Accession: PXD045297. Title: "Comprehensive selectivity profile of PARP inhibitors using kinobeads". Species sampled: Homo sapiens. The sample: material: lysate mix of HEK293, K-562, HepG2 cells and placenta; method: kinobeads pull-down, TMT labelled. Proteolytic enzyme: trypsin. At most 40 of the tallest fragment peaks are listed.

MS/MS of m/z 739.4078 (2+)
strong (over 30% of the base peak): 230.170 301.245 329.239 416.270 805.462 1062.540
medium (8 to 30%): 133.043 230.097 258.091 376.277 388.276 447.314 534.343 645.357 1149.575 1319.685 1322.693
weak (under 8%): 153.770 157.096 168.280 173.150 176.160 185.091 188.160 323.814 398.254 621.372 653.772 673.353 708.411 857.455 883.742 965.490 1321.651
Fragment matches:
y1: 376.277
y2: 447.314
y3: 534.343
y4: 621.372
y5: 708.411
y6: 805.462
y7: 965.490
y8: 1062.540
y9: 1149.575
b1: 329.239
b2: 416.270
b4: 673.353
b2-18: 398.254
a1: 301.245
a2: 388.276
a4: 645.357
internal SP-28: 157.096
internal SP: 185.091
internal PC[+57.0215]-28: 230.097
internal PC[+57.0215]: 258.091
imm(C(cam)): 133.043
cleaved tag: 230.170
Plausible peptides:
  [+229.1629]-VSPC[+57.0215]PSSSAK[+229.1629], 99%
Modifications: a TMT 6/10/11-plex tag on the N-terminus, carbamidomethylation on C4 and a TMT 6/10/11-plex tag on K10 | Error: -0.1 ppm